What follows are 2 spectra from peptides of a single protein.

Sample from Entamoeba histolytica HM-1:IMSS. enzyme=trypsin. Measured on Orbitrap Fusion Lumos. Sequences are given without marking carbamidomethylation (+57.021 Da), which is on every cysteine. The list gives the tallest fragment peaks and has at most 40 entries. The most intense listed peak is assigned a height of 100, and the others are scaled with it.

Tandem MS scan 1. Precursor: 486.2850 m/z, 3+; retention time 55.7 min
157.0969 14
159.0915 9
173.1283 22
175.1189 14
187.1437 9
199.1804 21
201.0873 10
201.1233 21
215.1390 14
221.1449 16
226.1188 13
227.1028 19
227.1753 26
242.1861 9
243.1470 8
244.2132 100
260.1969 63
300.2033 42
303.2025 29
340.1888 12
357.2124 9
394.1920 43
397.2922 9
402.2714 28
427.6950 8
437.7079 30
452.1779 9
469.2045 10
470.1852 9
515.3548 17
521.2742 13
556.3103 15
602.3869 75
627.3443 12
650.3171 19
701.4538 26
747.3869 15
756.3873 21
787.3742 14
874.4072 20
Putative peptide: ANKIEAEVSLVGVK - 0.99
Peak assignments:
y3	303.20
internal SLVG	357.21
y4	402.27
y5	515.35
b5	556.31
y6	602.39
b6	627.34
y7	701.45
b7	756.39

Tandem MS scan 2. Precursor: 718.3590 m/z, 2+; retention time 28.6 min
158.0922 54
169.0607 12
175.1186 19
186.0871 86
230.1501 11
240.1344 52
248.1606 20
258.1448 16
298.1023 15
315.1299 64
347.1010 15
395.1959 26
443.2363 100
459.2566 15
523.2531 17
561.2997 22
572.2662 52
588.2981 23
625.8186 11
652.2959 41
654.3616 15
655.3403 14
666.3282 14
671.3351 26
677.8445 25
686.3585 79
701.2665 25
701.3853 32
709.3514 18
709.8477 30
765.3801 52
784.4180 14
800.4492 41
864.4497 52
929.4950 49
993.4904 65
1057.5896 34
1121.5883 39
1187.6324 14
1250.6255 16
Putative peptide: NAEKEVIEQM[+15.9949]TK - 0.99
Peak assignments:
a2	158.09
b2-17	169.06
b2	186.09
y2-18	230.15
internal EK-18	240.13
y2	248.16
internal EK	258.14
b3-17	298.10
b3	315.13
y3	395.20
y4-64	459.26
y4	523.25
y9^2	561.30
b5	572.27
y5-64	588.30
y10^2	625.82
y5	652.30
b6	671.34
p-64^2	686.36
y6-64	701.39
p-18^2	709.35
p-17^2	709.85
y6	765.38
b7	784.42
y7-64	800.45
y7	864.45
y8-64	929.50
y8	993.49
y9-64	1057.59
y9	1121.59
y10	1250.63

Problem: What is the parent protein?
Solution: Uncharacterized protein (EHI_095180, C4M4T0).

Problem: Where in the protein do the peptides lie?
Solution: NAEKEVIEQMTK (99-110), ANKIEAEVSLVGVK (132-145).

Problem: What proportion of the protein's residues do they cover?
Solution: 26 of 306 residues covered (8%).